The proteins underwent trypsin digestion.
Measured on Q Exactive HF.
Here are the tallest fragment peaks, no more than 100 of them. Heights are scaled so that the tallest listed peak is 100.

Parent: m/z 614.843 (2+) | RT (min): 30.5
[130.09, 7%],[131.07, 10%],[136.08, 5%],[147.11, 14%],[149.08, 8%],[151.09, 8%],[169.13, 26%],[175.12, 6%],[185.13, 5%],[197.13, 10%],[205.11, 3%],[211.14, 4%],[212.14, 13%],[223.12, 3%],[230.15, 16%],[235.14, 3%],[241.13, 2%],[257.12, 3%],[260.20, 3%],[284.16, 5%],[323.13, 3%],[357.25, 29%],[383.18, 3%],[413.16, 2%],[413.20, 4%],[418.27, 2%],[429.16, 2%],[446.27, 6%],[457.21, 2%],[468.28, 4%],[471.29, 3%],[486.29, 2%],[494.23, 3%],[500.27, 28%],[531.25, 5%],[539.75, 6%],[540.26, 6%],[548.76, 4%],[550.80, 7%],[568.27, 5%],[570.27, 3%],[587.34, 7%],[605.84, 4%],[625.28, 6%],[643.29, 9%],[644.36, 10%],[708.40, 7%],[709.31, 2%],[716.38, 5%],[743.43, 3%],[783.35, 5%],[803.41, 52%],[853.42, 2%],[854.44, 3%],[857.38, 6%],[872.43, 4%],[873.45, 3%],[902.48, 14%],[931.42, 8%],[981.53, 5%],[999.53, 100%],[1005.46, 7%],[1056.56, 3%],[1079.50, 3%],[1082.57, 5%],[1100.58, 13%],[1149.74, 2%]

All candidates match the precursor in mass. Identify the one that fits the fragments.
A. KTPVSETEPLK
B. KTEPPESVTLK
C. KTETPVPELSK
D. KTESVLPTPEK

A, which is KTPVSETEPLK. Compare the matched b and y ions: 15 for A, 8 for B, 7 for C and 7 for D.

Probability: 99%
Fragment assignments: y1-17 = 130.09, y1 = 147.11, int(PV-28) = 169.13, int(PV) = 197.13, int(PL) = 211.14, b2-18 = 212.14, b2 = 230.15, y2 = 260.20, int(PVS) = 284.16, y3 = 357.25, int(PVSE) = 413.20, y4-18 = 468.28, y4 = 486.29, y9^2 = 500.27, y10^2 = 550.80, y5 = 587.34, prec-18^2 = 605.84, int(PVSETE) = 643.29, y6 = 716.38, y7 = 803.41, b8 = 872.43, y8 = 902.48, y9-18 = 981.53, y9 = 999.53, b10 = 1082.57, y10 = 1100.58